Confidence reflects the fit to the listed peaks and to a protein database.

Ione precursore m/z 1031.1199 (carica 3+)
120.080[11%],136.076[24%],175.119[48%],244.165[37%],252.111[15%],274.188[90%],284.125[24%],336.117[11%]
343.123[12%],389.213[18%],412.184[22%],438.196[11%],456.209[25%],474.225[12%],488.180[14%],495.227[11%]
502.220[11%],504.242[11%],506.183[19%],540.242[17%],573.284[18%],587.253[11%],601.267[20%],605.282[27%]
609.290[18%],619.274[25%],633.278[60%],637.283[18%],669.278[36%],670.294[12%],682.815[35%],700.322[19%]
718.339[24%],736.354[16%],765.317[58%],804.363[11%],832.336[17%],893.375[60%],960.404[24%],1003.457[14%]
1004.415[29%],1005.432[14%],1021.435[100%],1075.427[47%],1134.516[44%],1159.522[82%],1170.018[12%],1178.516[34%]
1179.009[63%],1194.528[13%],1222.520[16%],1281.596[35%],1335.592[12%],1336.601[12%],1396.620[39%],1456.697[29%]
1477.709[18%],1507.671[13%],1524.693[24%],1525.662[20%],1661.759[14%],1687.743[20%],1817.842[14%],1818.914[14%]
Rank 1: YDGSTIVPGEQGAEYQDFIQQC(+57.02)TDDVR - 99%
Formula: C131H195N35O50S | Calculated monoisotopic mass: 3090.3513 Da | Error: -4.3 ppm | Intensity explained: 58% | Bond coverage: 16 of 26 | Observed mass: 3090.338 Da
Identified fragments:
ion	m/z
imm(F)	120.080
imm(Y)	136.076
y1	175.119
y2	274.188
internal PGE	284.125
b3	336.117
y3	389.213
internal PGEQ	412.184
y7-18(2+)	438.196
y8-18(2+)	502.220
y4	504.242
b5-18	506.183
internal PGEQGA	540.242
y5	605.282
a6	609.290
b6-18	619.274
b6	637.283
b7-18	718.339
b7	736.354
y6	765.317
y7	893.375
y8-17	1004.415
y8	1021.435
y9	1134.516
y20-17(2+)	1170.018
y20(2+)	1178.516
y20(2+) iso1	1179.009
y10	1281.596
y11	1396.620
y12-17	1507.671
y12	1524.693
y13	1687.743

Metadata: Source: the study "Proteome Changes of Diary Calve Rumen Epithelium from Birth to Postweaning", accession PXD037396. The sample originates from Bos taurus. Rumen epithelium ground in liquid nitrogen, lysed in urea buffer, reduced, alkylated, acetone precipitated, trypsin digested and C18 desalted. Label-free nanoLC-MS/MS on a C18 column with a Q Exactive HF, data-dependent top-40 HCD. Experimental condition: strain: Holstein; material: rumen epithelium. Proteolysis: trypsin. MS2 spectra: HCD, acquired on Q Exactive HF.